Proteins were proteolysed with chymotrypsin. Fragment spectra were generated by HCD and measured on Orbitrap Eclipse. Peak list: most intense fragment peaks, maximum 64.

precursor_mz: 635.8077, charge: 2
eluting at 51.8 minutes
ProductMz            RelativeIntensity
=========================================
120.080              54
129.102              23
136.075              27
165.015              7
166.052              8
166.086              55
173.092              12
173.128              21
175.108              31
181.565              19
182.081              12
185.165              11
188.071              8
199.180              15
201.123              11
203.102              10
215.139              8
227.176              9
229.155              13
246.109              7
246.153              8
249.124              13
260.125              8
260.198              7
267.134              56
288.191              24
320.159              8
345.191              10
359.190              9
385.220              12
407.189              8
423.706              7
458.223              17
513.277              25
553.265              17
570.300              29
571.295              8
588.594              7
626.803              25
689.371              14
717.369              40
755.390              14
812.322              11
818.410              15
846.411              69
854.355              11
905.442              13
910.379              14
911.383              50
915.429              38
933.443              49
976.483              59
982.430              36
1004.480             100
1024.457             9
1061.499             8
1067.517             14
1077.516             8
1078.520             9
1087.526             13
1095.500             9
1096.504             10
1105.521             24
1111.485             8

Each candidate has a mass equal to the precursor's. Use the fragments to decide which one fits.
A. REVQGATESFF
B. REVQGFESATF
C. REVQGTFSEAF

B (REVQGFESATF). Matching the b and y ions to the spectrum gives 6 for A, 13 for B and 8 for C.

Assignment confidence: 99%
Labelled peaks: 120.080 [immonium F], 166.086 [y1], 173.092 [internal-AT], 249.124 [y2-H2O], 260.125 [internal-SAT], 267.134 [y2], 320.159 [y3-H2O], 359.190 [b6++], 385.220 [b3], 407.189 [y4-H2O], 423.706 [b7++], 458.223 [b8-H2O++], 513.277 [b4], 553.265 [b10++], 570.300 [b5], 626.803 [parent-H2O++], 689.371 [a6], 717.369 [b6], 818.410 [a7], 846.411 [b7], 905.442 [a8], 915.429 [b8-H2O], 933.443 [b8], 976.483 [a9], 1004.480 [b9], 1087.526 [b10-H2O], 1096.504 [y10-H2O], 1105.521 [b10]